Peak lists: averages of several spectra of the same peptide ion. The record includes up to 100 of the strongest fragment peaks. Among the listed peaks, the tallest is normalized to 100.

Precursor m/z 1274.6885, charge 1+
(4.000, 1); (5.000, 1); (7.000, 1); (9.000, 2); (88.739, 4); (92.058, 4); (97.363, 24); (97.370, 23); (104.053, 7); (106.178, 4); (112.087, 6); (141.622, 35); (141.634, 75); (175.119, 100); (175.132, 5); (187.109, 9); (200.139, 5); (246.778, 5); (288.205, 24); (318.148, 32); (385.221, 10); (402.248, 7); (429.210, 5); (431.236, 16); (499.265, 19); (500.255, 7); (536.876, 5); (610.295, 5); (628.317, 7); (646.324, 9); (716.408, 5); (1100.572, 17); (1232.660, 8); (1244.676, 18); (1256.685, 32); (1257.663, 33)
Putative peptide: SVMLQSLNNIR (confidence 99%)
Molecular formula: C53H95N17O17S
Protein match: DNA-binding protein StpA (stpA, P0ACG1)
Residues whose order the peaks leave open: S1-V2, L7-N8
Ion assignments: 104.05: Imm-M; 112.09: Imm-R-NH3; 175.12: y(1); 187.11: b(2); 288.21: y(2); 318.15: b(3); 402.25: y(3); 429.21: SLNN internal; 431.24: b(4); 628.32: b(6)-H2O; 646.32: b(6); 716.41: y(6); 1100.57: b(10); 1256.69: precursor-H2O; 1257.66: precursor-NH3

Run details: Species of origin: Escherichia coli. These are HCD spectra.